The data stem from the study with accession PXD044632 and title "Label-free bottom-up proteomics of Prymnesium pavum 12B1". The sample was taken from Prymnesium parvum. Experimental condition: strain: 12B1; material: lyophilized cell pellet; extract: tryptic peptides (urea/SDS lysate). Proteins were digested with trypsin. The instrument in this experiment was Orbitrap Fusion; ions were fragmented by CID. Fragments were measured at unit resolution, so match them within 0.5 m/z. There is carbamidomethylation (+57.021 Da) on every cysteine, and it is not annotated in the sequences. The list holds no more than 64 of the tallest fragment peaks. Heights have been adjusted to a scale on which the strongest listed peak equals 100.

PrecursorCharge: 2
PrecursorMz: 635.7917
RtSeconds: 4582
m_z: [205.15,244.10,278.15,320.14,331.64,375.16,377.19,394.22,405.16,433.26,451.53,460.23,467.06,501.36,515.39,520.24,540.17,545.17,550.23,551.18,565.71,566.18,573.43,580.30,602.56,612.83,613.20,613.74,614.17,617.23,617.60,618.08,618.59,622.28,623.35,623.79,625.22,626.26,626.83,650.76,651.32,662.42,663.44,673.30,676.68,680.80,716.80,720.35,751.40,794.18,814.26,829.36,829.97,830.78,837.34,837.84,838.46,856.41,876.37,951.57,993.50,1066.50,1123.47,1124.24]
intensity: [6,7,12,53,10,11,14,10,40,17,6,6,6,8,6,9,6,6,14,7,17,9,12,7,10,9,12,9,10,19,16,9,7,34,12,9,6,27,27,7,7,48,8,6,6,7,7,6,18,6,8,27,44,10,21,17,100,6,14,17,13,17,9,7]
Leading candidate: FGDISDCVVMK
Estimated probability: 99%
PTMs: only the fixed ones
Matched intensity: 41%
Backbone bonds with an ion: 7 of 10
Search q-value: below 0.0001
Protein match: RRM domain-containing protein (AB1Y20_007863, A0AB34IT88)
Order not shown by the fragments: D6-V8, M10-K11
Labelled peaks: 838.46 (y7), 320.14 (b3), 405.16 (a4), 626.83 (precursor-H2O^2), 617.23 (b6-H2O), 751.40 (y6), 1066.50 (y9), 951.57 (y8), 433.26 (b4), 377.19 (y3), 876.37 (b8-H2O), 993.50 (b9), 278.15 (y2), 520.24 (b5), 1123.47 (y10), 205.15 (b2)